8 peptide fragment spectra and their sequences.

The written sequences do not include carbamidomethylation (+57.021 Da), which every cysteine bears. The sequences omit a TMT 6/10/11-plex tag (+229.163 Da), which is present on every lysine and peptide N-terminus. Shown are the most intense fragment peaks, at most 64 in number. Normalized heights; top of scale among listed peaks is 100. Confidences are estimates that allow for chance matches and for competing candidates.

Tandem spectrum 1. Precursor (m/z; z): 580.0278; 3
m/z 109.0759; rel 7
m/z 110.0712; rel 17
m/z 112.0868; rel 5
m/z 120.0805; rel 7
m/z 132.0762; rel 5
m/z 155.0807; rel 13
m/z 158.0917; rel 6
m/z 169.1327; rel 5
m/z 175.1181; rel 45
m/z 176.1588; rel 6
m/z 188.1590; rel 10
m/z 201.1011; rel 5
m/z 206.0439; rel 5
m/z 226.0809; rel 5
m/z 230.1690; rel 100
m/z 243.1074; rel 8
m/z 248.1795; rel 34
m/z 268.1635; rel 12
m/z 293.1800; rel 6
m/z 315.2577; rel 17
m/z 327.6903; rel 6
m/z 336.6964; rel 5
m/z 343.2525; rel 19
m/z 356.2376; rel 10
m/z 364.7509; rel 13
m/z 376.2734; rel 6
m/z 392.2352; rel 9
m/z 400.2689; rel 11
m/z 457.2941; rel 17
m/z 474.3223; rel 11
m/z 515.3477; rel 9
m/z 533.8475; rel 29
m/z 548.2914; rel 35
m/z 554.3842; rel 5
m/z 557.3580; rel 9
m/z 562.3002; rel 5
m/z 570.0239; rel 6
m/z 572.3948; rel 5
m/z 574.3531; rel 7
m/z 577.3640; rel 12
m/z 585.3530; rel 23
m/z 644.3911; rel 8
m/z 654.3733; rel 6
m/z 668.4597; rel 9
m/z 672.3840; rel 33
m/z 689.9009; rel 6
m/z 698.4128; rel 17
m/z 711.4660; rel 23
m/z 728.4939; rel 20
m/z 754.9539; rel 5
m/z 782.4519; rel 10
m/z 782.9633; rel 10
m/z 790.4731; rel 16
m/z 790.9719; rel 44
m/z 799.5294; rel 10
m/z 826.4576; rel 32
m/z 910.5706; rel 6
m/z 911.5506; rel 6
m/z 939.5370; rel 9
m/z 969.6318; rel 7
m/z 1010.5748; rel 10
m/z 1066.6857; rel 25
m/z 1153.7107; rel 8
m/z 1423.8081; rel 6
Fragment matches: y1 +R = 175.1181, y4 +PVK = 728.4939, y4++ = 364.7509, y5 +A = 799.5294, y5++ = 400.2689, y7 +GL = 969.6318, y8 +P = 1066.6857, y8++ = 533.8475, y9 +S = 1153.7107, y9++ = 577.3640, y11++ +NQ = 698.4128, b1 +L = 343.2525, b2 +N = 457.2941, b3 +Q = 585.3530, b4 +S = 672.3840, b6 +PG = 826.4576, b7 +L = 939.5370, b8 +A = 1010.5748, y1-NH3 = 158.0917, y2-NH3 = 515.3477, y4-NH3 = 711.4660, y4-NH3++ = 356.2376, y11-NH3++ = 689.9009, b4-H2O = 654.3733, a1 = 315.2577, a3 = 557.3580, a4 = 644.3911, a7 = 911.5506, parent-NH3+++ = 574.3531, internal PG = 155.0807, internal NQ = 243.1074, internal PGL = 268.1635, internal PVK = 554.3842, Imm-R-NH3 = 112.0868, whole tag = 230.1690
Proposed sequence: LNQSPGLAPVKR, probability 0.99
Molecular formula: C72[13C]8H138N20[15N]2O20; Backbone bonds with an ion: 9 of 11

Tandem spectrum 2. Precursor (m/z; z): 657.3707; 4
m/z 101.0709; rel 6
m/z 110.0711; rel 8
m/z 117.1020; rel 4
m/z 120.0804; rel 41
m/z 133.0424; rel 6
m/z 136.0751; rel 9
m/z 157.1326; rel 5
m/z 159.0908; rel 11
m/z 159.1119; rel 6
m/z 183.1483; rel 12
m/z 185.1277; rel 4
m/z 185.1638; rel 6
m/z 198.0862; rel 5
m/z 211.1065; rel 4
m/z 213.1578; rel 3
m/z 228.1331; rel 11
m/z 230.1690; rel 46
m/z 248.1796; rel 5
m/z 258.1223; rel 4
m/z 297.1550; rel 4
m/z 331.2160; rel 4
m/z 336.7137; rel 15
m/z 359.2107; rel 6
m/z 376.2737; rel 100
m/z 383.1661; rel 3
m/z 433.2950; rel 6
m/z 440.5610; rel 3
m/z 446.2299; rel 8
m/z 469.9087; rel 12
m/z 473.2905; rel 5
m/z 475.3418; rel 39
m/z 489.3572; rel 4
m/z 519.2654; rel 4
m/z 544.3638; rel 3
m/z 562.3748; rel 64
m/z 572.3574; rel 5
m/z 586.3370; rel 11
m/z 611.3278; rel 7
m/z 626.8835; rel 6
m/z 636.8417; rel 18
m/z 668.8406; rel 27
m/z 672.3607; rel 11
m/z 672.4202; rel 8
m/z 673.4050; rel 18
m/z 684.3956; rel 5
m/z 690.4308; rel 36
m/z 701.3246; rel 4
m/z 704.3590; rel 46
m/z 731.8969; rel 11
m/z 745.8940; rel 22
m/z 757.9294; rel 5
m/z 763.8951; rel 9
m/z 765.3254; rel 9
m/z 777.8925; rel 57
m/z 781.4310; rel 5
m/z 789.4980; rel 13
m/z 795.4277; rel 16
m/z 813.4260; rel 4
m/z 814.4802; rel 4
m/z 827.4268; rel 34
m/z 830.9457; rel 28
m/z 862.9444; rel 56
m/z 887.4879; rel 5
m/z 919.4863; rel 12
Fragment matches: y1 +K = 376.2737, y2 +V = 475.3418, y3 +S = 562.3748, y4 +Q = 690.4308, y5 +V = 789.4980, b1 +E = 359.2107, b5 = 765.3254, b7++ +VK = 611.3278, b8++ +D = 668.8406, b9++ +A = 704.3590, b10++ +F = 777.8925, b11++ +V = 827.4268, b12++ +A = 862.9444, b13++ +I = 919.4863, y3-H2O = 544.3638, y4-H2O = 672.4202, y4-NH3 = 673.4050, y4-H2O++ = 336.7137, b5-CH4SO = 701.3246, a1 = 331.2160, internal AI-CO = 157.1326, internal AI = 185.1277, internal IV-CO = 185.1638, internal IV = 213.1578, internal VQ = 228.1331, internal KD = 473.2905, internal DVK = 572.3574, Imm-Q = 101.0709, Imm-F = 120.0804, whole tag = 230.1690
Proposed sequence: EM(+15.99)SGDVKDAFVAIVQSVK, probability 0.99
Molecular formula: C108[13C]12H199N24[15N]3O35S; Backbone bonds with an ion: 13 of 17

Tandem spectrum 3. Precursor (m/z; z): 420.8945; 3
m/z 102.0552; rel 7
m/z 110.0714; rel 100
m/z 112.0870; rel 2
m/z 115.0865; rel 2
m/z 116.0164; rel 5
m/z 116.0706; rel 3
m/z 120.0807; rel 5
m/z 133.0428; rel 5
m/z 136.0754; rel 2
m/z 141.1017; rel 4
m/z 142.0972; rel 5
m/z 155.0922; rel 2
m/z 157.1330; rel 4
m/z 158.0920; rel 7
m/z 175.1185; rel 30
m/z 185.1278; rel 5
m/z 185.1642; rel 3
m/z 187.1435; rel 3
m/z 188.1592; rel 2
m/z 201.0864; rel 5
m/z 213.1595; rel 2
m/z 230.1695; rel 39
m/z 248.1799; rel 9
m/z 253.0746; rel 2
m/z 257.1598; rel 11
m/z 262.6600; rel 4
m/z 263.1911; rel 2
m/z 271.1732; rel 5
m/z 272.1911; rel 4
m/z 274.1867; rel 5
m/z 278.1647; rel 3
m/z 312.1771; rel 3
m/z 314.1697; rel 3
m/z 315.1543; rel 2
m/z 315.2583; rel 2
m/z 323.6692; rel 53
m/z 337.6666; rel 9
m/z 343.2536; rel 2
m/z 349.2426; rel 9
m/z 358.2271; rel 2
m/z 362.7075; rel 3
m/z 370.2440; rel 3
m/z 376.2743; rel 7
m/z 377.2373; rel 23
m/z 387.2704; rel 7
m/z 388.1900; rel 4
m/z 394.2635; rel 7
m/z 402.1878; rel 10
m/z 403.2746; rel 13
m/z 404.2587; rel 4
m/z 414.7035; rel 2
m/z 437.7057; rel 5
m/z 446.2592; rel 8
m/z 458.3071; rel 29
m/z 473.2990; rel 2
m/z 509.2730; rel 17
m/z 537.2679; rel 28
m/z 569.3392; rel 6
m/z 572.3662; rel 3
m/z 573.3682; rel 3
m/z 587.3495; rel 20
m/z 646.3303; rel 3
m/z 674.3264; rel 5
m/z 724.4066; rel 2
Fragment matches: y1 +R = 175.1185, y2 +V = 274.1867, y3 +L = 387.2704, y4 +A = 458.3071, y5 +E = 587.3495, y6 +H = 724.4066, y6++ = 362.7075, b1 +F = 377.2373, b2 +C = 537.2679, b3 +H = 674.3264, b3++ = 337.6666, b4++ +E = 402.1878, b5++ +A = 437.7057, y1-NH3 = 158.0920, y2-NH3 = 257.1598, y3-NH3 = 370.2440, y5-H2O = 569.3392, a1 = 349.2426, a2 = 509.2730, a3 = 646.3303, internal AL-CO = 157.1330, internal AL = 185.1278, internal LV-CO = 185.1642, internal EA = 201.0864, internal LV = 213.1595, internal EAL = 314.1697, Imm-E = 102.0552, Imm-H = 110.0714, Imm-R-NH3 = 112.0870, Imm-F = 120.0807, Imm-C(cam) = 133.0428, whole tag = 230.1695
Proposed sequence: FCHEALVR, probability 0.99
Molecular formula: C53[13C]4H90N15[15N]O14S; Backbone bonds with an ion: 7 of 7

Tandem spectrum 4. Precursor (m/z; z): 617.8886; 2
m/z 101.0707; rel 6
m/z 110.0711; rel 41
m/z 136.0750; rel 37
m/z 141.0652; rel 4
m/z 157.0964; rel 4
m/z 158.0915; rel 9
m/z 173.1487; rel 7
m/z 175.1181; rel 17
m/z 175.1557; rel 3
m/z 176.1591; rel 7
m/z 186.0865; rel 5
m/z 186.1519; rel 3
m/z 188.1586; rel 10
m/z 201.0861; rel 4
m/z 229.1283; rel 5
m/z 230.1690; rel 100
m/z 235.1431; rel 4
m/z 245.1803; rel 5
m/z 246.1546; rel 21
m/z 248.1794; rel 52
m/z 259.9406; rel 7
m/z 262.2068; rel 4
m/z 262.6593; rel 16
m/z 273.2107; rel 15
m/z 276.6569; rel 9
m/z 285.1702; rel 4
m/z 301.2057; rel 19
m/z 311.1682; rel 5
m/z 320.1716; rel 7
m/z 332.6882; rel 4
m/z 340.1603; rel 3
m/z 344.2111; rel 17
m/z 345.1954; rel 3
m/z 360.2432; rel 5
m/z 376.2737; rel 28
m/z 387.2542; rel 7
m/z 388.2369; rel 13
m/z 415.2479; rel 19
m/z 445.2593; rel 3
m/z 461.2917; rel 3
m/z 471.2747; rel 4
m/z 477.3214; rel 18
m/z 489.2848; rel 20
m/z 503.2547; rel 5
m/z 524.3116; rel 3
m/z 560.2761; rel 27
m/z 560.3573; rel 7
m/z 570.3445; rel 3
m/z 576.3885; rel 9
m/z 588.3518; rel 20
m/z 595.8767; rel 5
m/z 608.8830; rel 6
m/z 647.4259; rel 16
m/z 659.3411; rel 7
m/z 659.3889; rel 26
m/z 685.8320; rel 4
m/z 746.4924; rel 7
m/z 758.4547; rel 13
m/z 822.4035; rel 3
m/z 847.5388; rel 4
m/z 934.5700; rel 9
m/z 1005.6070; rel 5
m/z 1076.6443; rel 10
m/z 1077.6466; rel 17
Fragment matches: y1 +K = 376.2737, y2 +T = 477.3214, y3 +V = 576.3885, y4 +A = 647.4259, y5 +V = 746.4924, y6 +T = 847.5388, y7 +S = 934.5700, b1 +A = 301.2057, b2 +S = 388.2369, b3 +T = 489.2848, b4 +V = 588.3518, b5 +A = 659.3889, b6 +V = 758.4547, b3-H2O = 471.2747, b4-H2O = 570.3445, a1 = 273.2107, a2 = 360.2432, a3 = 461.2917, a4 = 560.3573, parent-H2O++ = 608.8830, whole tag = 230.1690
Proposed sequence: ASTVAVTK, probability 0.99
Molecular formula: C49[13C]8H101N11[15N]2O16; Backbone bonds with an ion: 7 of 7

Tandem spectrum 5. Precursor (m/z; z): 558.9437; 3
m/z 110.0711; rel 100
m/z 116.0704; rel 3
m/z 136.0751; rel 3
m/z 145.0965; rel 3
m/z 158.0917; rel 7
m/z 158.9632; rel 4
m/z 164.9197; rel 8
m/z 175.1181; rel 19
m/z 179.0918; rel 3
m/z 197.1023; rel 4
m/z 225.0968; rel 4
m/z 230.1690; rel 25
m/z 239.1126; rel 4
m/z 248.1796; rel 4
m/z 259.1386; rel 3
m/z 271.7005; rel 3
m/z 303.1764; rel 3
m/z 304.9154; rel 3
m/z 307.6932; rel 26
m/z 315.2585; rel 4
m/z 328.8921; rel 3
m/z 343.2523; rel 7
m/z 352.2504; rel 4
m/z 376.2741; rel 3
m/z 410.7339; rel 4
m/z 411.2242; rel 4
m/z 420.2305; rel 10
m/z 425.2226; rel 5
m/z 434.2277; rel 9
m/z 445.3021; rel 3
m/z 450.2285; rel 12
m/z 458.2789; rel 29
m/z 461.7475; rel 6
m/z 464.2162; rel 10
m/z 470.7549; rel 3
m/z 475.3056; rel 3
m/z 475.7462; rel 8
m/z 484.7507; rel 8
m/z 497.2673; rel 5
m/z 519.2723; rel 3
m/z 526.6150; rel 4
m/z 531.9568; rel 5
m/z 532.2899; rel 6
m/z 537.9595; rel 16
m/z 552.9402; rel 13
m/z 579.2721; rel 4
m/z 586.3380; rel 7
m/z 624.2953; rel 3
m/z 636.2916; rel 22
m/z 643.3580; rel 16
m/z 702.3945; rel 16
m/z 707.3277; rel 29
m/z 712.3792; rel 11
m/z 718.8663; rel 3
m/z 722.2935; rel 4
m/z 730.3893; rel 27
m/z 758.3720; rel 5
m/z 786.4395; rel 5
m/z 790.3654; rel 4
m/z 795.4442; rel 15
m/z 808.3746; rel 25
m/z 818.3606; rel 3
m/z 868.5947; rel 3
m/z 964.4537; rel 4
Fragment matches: y1 +R = 175.1181, y4 +SST = 450.2285, y5 +E = 579.2721, y6 +G = 636.2916, y7 +A = 707.3277, y8 +T = 808.3746, b1 +I = 343.2523, b2 +D = 458.2789, b3 +Q = 586.3380, b4 +G = 643.3580, b5 +S = 730.3893, b6++ +H = 434.2277, b7++ +T = 484.7507, y1-NH3 = 158.0917, y2-NH3 = 259.1386, y8-H2O = 790.3654, y9-H2O++ = 464.2162, b5-H2O = 712.3792, b6-H2O++ = 425.2226, b7-H2O++ = 475.7462, a1 = 315.2585, a5 = 702.3945, parent-H2O+++ = 552.9402, internal SH-CO = 197.1023, internal SH = 225.0968, internal HT = 239.1126, Imm-H = 110.0711, whole tag = 230.1690
Proposed sequence: IDQGSHTAGESSTR, probability 0.99
Molecular formula: C64[13C]4H112N21[15N]O27; Backbone bonds with an ion: 11 of 13

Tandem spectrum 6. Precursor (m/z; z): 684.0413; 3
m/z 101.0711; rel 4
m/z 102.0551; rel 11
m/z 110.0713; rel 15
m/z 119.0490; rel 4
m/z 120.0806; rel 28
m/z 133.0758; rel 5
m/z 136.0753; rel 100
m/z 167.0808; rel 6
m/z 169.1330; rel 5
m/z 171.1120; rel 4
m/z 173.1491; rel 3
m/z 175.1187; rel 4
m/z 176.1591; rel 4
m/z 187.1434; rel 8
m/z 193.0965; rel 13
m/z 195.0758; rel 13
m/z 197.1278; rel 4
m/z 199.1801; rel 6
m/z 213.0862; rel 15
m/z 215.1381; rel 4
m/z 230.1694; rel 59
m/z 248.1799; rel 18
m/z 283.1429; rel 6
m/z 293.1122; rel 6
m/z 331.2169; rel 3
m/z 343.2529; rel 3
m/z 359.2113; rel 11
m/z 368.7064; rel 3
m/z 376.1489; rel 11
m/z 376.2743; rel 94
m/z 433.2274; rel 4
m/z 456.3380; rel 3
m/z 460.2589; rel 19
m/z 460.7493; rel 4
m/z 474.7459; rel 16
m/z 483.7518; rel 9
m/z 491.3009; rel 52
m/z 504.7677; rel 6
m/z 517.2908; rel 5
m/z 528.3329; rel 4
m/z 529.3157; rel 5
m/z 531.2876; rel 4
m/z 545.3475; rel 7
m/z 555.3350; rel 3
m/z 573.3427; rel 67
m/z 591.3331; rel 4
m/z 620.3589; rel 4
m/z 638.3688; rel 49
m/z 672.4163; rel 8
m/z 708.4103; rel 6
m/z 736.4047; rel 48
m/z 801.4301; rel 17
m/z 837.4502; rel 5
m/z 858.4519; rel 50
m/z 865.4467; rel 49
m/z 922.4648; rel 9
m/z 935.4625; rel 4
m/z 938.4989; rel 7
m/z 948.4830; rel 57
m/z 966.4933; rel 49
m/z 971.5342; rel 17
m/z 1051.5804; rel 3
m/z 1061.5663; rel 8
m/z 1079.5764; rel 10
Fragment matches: y1 +K = 376.2743, y2 +D = 491.3009, y3 +F = 638.3688, y4 +Y = 801.4301, y5 +G = 858.4519, y6 +I = 971.5342, b1 +E = 359.2113, b2 +T = 460.2589, b3 +L = 573.3427, b4 +Y = 736.4047, b5 +E = 865.4467, b6 +T = 966.4933, b7 +I = 1079.5764, y3-H2O = 620.3589, y12-H2O++ = 837.4502, b3-H2O = 555.3350, b6-H2O = 948.4830, b7-H2O = 1061.5663, a1 = 331.2169, a3 = 545.3475, a4 = 708.4103, a6 = 938.4989, a7 = 1051.5804, internal IG = 171.1120, internal TL-CO = 187.1434, internal TL-H2O = 197.1278, internal TL = 215.1381, internal YE = 293.1122, Imm-E = 102.0551, Imm-F = 120.0806, Imm-Y = 136.0753, whole tag = 230.1694
Proposed sequence: ETLYETIIGYFDK, probability 0.99
Molecular formula: C91[13C]8H150N16[15N]2O28; Backbone bonds with an ion: 12 of 12

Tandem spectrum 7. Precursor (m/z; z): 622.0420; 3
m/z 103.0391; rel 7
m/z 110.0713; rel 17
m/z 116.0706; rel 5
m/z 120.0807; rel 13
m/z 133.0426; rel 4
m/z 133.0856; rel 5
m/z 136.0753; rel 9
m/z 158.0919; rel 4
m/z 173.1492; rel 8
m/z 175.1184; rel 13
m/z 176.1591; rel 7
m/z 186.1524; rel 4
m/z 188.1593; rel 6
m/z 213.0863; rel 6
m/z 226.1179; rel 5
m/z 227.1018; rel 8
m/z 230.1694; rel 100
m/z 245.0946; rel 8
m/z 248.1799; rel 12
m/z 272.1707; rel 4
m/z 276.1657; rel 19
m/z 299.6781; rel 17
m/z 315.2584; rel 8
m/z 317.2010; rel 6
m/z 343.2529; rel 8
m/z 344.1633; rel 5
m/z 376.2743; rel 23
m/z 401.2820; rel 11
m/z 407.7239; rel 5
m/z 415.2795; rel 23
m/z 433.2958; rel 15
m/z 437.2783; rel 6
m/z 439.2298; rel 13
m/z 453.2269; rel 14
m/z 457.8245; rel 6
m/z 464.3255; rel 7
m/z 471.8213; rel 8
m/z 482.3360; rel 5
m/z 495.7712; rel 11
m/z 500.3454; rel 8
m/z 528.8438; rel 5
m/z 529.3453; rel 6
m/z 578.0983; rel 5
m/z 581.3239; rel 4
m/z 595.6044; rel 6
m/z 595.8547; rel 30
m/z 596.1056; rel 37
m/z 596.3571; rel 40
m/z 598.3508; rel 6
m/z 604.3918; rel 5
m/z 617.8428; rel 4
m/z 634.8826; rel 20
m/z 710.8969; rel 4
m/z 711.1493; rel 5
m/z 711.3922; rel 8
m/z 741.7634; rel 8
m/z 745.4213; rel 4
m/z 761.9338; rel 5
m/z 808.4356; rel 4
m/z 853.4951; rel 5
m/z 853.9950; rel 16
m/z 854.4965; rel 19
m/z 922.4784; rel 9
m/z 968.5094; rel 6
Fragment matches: y1 +K = 376.2743, y2 +G = 433.2958, y3 +Y = 596.3571, y5 +PD = 808.4356, y7 +GG = 922.4784, b1 +I = 343.2529, b3++ +KE = 415.2795, b4++ +L = 471.8213, b6++ +GG = 528.8438, b8++ +PD = 634.8826, y7-NH3++ = 453.2269, a1 = 315.2584, Imm-Y = 136.0753, whole tag = 230.1694, b6++ iso1 = 529.3453
Proposed sequence: IKELGGPDYGK, probability 0.99
Molecular formula: C77[13C]12H145N16[15N]3O23; Backbone bonds with an ion: 7 of 10

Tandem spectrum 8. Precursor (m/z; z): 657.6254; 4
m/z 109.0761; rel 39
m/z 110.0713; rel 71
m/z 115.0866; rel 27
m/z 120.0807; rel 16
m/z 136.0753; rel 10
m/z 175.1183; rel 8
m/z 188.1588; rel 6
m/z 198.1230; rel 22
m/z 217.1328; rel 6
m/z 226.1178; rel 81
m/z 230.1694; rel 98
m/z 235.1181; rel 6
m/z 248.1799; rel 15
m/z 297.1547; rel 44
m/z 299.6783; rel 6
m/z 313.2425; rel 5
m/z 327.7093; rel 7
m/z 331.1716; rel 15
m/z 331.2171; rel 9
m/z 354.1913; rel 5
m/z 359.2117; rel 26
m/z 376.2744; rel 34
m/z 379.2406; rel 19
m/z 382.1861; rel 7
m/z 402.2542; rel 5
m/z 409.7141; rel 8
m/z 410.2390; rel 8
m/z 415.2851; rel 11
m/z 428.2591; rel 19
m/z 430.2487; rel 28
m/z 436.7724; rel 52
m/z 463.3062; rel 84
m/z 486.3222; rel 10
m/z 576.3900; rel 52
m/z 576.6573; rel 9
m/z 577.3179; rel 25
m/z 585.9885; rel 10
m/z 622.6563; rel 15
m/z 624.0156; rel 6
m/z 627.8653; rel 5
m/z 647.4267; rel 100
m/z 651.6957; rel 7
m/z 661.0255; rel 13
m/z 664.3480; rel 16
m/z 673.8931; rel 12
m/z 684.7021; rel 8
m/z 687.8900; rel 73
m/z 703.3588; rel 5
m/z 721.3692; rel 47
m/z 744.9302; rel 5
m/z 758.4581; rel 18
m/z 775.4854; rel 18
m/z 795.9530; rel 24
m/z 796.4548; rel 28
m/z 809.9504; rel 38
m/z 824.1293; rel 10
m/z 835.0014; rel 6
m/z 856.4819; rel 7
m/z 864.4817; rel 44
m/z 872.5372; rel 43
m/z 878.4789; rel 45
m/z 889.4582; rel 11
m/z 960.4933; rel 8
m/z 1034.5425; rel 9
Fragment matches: y1 +K = 376.2744, y2 +S = 463.3062, y3 +L = 576.3900, y4 +A = 647.4267, y5 +Q = 775.4854, y6 +P = 872.5372, y6++ = 436.7724, b1 +E = 359.2117, b2 +A = 430.2487, b3 +F = 577.3179, b4 +S = 664.3480, b5 +G = 721.3692, b7 +PA = 889.4582, b8 +A = 960.4933, b10++ +GK = 687.8900, b12++ +PF = 809.9504, b13++ +H = 878.4789, b13+++ = 585.9885, b15+++ +PQ = 661.0255, b16+++ +A = 684.7021, y5-NH3 = 758.4581, y5-H2O++ = 379.2406, y6-NH3++ = 428.2591, b5-H2O = 703.3588, a1 = 331.2171, a2 = 402.2542, internal PQ-CO = 198.1230, internal PQ = 226.1178, internal HP = 235.1181, internal PQA = 297.1547, internal PFH = 382.1861, internal PQAL = 410.2390, internal GK = 415.2851, internal AGK = 486.3222, Imm-H = 110.0713, Imm-F = 120.0807, whole tag = 230.1694
Proposed sequence: EAFSGPAAGKPFHPQALSK, probability 0.99
Molecular formula: C113[13C]12H194N27[15N]3O31; Backbone bonds with an ion: 15 of 18

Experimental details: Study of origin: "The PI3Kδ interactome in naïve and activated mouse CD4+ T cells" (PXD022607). Sample from Mus musculus. Recorded for this sample: material: CD4+ T cell blasts; extract: streptavidin affinity purification; mixed: p110δ-AviTag vs control pull-down, unstimulated vs TCR-stimulated. Protein digestion was performed with trypsin. Tandem mass spectra were obtained on Q Exactive Plus by means of HCD fragmentation.